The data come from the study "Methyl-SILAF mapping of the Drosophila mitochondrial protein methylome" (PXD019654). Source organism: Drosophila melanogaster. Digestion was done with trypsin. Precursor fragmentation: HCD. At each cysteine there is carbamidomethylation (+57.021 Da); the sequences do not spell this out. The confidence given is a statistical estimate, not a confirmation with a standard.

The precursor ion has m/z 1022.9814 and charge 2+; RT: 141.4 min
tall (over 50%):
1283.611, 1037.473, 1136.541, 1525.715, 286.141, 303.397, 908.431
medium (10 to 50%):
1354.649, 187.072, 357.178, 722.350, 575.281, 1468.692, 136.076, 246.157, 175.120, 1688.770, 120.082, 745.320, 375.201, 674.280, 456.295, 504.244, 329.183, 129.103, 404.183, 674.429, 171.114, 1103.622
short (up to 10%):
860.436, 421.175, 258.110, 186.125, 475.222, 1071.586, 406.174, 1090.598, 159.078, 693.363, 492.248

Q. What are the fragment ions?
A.
  175.120 y1 +R
  246.157 y2 +A
  375.201 y3 +E
  504.244 y4 +E
  575.281 y5 +A
  722.350 y6 +F
  908.431 y7 +W
  1037.473 y8 +E
  1136.541 y9 +V
  1283.611 y10 +F
  1354.649 y11 +A
  1468.692 y12 +N
  1525.715 y13 +G
  1688.770 y14 +Y
  187.072 b2 +GE
  286.141 b3 +V
  357.178 b4 +A
  674.280 b7-NH3
  745.320 b8-NH3
  159.078 a2
  329.183 a4
  171.114 internal-VA
  406.174 internal-AYGN
  120.082 imm. F
  136.076 imm. Y

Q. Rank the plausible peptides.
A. {"GEVAYGNAFVEWFAEEAR": 0.99}

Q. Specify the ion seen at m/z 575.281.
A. m/z 575.281: y5, the last 5 residues (AEEAR), charge 1+.